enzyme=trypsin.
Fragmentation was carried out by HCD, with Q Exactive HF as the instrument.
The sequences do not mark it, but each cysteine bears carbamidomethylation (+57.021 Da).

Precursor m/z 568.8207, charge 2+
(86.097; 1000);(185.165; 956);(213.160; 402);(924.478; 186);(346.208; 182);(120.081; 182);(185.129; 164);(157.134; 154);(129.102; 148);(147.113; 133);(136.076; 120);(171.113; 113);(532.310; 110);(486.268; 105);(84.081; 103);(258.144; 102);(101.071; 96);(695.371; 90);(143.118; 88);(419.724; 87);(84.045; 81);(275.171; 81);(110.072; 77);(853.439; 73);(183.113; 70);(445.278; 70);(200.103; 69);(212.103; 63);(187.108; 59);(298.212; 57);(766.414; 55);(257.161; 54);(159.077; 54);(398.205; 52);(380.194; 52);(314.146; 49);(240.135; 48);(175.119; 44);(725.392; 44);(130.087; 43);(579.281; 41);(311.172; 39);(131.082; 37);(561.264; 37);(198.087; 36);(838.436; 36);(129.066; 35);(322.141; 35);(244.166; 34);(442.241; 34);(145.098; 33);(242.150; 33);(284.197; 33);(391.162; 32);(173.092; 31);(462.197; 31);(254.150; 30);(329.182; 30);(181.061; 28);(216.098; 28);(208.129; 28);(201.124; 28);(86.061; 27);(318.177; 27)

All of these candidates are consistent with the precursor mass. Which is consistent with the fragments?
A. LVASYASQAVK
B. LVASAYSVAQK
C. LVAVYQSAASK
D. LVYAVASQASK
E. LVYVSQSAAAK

Final answer: B, LVASAYSVAQK.

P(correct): 0.99
Fragment annotation: 84.045 is immonium Q-NH3; 84.081 is immonium K-NH3; 86.097 is immonium L/I; 101.071 is immonium Q; 129.102 is y1-H2O; 130.087 is y1-NH3; 131.082 is internal AS-CO; 136.076 is immonium Y; 143.118 is internal VA-CO; 147.113 is y1; 159.077 is internal AS; 171.113 is internal VA; 185.165 is a2; 187.108 is internal SV; 200.103 is internal AQ; 213.160 is b2; 257.161 is y2-H2O; 258.144 is y2-NH3; 275.171 is y2; 284.197 is b3; 322.141 is internal SAY; 329.182 is y3-NH3; 346.208 is y3; 445.278 is y4; 532.310 is y5; 695.371 is y6; 766.414 is y7; 853.439 is y8; 924.478 is y9